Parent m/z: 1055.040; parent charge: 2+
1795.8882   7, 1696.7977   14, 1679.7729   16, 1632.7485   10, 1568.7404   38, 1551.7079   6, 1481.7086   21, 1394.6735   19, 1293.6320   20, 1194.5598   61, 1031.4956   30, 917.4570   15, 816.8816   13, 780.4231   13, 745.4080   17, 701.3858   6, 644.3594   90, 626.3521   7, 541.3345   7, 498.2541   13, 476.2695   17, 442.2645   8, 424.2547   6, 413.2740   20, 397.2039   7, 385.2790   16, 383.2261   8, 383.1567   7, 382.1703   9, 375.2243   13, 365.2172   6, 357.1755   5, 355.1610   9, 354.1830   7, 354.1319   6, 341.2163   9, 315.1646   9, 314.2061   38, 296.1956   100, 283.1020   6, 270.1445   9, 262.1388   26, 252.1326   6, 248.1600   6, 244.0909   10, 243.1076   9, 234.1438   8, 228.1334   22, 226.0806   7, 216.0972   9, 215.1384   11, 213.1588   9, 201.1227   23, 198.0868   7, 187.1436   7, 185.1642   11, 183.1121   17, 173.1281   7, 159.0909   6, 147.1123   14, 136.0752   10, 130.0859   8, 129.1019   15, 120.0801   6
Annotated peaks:
  147.1123 y1 +K
  262.1388 y2 +D
  375.2243 y3 +I
  476.2695 y4 +T
  644.3594 y6 +PA
  745.4080 y7 +T
  917.4570 y8 +D(cam)
  1031.4956 y9 +N
  1194.5598 y10 +Y
  1293.6320 y11 +V
  1394.6735 y12 +T
  1481.7086 y13 +S
  1568.7404 y14 +S
  1696.7977 y15 +Q
  201.1227 b2 +VT
  314.2061 b3 +I
  413.2740 b4 +V
  541.3345 b5 +Q
  129.1019 y1-H2O
  130.0859 y1-NH3
  626.3521 y6-H2O
  1551.7079 y14-NH3
  1679.7729 y15-NH3
  183.1121 b2-H2O
  296.1956 b3-H2O
  173.1281 a2
  385.2790 a4
  185.1642 internal-IV-CO
  187.1436 internal-TI-CO
  198.0868 internal-QS-H2O
  213.1588 internal-IV
  215.1384 internal-TI
  216.0972 internal-QS
  228.1334 internal-VQ
  252.1326 internal-TPA-H2O
  270.1445 internal-TPA
  315.1646 internal-VQS
  341.2163 internal-IVQ
  383.2261 internal-PATI
  442.2645 internal-TIVQ
  498.2541 internal-PATID
  136.0752 imm Y
Potential peptides:
#1 VTIVQSSTVYND(cam)TPATIDK: 0.45
#2 VTIVQSSTVYND(cam)TPATLDK: 0.45
Neutral mass: 2108.065 Da

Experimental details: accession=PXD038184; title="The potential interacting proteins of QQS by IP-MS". Origin (species): Arabidopsis thaliana. Digestion protease: trypsin. The spectra come from LTQ, and fragmentation was by HCD.